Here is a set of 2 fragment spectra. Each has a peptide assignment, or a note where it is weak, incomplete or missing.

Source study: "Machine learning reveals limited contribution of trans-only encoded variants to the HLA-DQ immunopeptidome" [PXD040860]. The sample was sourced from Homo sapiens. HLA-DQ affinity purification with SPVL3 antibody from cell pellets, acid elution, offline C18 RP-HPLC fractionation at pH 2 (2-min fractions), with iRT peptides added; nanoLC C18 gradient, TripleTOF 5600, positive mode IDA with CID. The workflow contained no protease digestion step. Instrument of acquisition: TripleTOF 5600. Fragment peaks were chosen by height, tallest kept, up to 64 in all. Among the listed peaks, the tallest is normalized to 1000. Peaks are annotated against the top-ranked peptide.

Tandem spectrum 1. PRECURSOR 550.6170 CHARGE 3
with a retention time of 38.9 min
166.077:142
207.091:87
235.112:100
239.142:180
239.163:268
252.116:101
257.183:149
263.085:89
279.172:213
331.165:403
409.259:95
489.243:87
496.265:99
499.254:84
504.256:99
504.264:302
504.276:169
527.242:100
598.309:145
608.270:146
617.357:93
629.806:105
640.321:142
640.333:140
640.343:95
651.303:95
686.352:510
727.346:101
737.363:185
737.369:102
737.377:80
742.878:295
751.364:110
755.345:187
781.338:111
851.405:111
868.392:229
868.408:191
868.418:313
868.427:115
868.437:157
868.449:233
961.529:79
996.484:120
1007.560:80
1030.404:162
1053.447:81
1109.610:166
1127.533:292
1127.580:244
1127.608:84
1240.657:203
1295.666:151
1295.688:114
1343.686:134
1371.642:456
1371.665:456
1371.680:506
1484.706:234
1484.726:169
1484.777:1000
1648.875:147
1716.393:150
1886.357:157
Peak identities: 1484.777 [b12+]; 686.352 [b11++]; 1371.680 [b11+]; 868.418 [b7+]; 742.878 [b12++]; 1127.533 [b9+]; 279.172 [y2+]; 755.345 [b6+]; 504.276 [internal-IKMM]; 608.270 [b5+]; 1343.686 [a11+]; 996.484 [b8+]; 851.405 [b7-NH3+]; 751.364 [y12-NH3++]; 629.806 [b10++]; 727.346 [a6+]; 527.242 [internal-HNQF]; 737.377 [internal-PHNQFI]
Peptide call: MPHNQFIKMMIIF
Reliability: very high, 99%
Lower-ranked matches: none

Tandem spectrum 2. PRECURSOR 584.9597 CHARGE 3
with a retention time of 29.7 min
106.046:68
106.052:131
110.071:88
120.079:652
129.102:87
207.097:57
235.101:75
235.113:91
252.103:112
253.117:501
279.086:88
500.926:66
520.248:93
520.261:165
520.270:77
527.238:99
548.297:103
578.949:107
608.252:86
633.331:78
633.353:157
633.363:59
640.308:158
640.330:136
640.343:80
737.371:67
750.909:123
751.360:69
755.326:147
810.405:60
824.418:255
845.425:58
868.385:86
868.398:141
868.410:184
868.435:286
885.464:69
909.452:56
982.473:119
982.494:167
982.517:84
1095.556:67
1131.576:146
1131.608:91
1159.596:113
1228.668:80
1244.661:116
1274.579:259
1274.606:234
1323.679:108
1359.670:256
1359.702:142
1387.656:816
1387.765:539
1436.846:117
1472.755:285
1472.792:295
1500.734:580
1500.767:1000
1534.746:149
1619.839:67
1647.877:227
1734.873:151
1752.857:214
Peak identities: 1500.767 [b12+]; 1387.656 [b11+]; 120.079 [imm(F)]; 1387.765 [y11+]; 253.117 [y2+]; 868.435 [y7-NH3+]; 1472.755 [a12+]; 1274.579 [b10+]; 1359.670 [a11+]; 824.418 [b13++]; 1647.877 [b13+]; 1752.857 [precursor+]; 868.410 [b7+]; 520.261 [internal-IKM[+15.9949]M]; 755.326 [b6+]; 106.052 [y1+]; 750.909 [b12++]; 1323.679 [b11-CH4SO+]; 578.949 [precursor-H2O+++]; 527.238 [internal-HNQF]; 235.113 [y2-H2O+]; 110.071 [imm(H)]; 279.086 [internal-M[+15.9949]M]; 608.252 [b5+]; 885.464 [y7+]; 1619.839 [a13+]; 737.371 [internal-PHNQFI]
Peptide call: MPHNQFIKM[+15.9949]MIIFS
Reliability: low, 55%
Lower-ranked matches: MPHNQFIKMM[+15.9949]IIFS (low, 40%)
The fragments leave the site open.